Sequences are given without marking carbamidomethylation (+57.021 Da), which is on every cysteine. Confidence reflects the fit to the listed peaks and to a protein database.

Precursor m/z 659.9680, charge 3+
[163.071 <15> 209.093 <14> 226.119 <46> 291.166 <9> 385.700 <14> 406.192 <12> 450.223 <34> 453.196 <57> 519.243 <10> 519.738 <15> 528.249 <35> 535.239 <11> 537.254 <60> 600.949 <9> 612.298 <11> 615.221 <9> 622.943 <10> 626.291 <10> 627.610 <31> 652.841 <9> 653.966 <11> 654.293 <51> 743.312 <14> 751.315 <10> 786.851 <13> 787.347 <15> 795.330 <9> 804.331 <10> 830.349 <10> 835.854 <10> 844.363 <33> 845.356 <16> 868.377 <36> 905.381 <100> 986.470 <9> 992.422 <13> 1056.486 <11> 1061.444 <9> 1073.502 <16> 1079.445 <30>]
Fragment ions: 163.071 (y(2)+), 226.119 (b(2)-NH3+), 291.166 (y(3)+), 385.700 (b(6)++), 406.192 (y(4)+), 450.223 (b(7)++), 453.196 (y(9)++), 528.249 (b(9)-H2O++), 535.239 (y(5)+), 537.254 (b(9)++), 653.966 (prec-H2O+++), 654.293 (prec-NH3+++), 751.315 (y(7)+), 786.851 (b(14)++), 787.347 (b(14)++ iso1), 795.330 (y(15)-H2O++), 804.331 (y(15)++), 835.854 (b(15)-NH3++), 844.363 (b(15)++), 868.377 (y(16)++), 905.381 (y(9)+), 986.470 (b(8)+), 992.422 (y(10)+), 1056.486 (b(9)-NH3+), 1061.444 (y(11)-H2O+), 1073.502 (b(9)+), 1079.445 (y(11)+)
Putative peptide: NKKFDHESSPGTDEDKSG - near certain
PTMs: none
Precursor mass error: +5.6 ppm
From protein: Peptidyl-prolyl cis-trans isomerase G (PPIG, Q13427)
Location: 737-754
Protein's organism: Homo sapiens
Measured neutral mass: 1976.882 Da

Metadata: Sampled organism(s): Homo sapiens. Recorded for this sample: strain: HEK293T; material: cells. Fragmentation | HCD.